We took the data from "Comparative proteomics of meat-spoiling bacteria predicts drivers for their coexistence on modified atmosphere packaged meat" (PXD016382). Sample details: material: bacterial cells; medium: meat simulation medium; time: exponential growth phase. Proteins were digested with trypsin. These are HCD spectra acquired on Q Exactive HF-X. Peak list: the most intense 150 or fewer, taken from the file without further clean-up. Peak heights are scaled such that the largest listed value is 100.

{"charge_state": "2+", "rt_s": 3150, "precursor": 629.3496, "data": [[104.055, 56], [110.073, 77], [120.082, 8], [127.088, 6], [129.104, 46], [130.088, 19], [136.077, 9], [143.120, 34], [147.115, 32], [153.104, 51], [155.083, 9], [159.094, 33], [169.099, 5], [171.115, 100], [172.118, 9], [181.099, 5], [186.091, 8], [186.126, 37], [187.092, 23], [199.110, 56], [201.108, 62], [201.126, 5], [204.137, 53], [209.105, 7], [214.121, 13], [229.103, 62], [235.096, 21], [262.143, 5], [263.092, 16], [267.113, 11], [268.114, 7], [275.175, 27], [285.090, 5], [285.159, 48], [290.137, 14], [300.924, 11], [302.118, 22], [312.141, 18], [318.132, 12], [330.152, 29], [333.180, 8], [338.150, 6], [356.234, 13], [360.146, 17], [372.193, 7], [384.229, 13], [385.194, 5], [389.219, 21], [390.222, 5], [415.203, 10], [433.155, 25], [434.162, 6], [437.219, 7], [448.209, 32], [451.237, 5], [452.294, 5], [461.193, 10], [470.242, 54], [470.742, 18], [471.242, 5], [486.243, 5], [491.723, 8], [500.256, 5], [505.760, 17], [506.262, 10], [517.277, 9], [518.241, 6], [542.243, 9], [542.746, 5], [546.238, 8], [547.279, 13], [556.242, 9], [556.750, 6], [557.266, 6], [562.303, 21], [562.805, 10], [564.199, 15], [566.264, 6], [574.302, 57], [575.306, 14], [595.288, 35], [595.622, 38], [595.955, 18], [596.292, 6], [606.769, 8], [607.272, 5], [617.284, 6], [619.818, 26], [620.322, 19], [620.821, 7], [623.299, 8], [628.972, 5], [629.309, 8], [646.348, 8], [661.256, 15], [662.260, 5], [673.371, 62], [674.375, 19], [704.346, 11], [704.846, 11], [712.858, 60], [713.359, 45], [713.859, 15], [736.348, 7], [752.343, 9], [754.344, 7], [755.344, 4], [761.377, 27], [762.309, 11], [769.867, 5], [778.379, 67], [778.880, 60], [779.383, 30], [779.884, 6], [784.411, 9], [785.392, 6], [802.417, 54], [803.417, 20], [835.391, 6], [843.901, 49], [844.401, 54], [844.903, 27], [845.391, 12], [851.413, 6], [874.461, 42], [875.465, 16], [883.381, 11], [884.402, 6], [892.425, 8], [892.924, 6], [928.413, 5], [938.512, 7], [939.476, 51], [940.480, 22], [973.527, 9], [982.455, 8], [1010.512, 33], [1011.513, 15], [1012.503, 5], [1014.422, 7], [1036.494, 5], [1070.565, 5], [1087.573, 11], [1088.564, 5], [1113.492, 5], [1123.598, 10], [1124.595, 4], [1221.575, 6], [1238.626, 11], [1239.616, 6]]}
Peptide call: GINVLDVVN(+0.98)ADK
Confidence in the match: almost certain, 99%
Mods: deamidation on N9 | Formula: C54H92N14O20 | Intensity explained: 19% | Bond coverage: 10 of 11 | Observed mass: 1256.685 Da | Residues whose order the peaks leave open: G1-I2
Peak identities: y1-H2O 129.10, y1-NH3 130.09, a2 143.12, y1 147.12, b2-H2O 153.10, b2 171.12, b2 isotope 172.12, y2 262.14, b3 285.16, y3 333.18, a4 356.23, b4 384.23, y4 448.21, y5 547.28, y6 646.35, y7 761.38, y8 874.46, y8 isotope 875.47, y9 973.53, y10 1087.57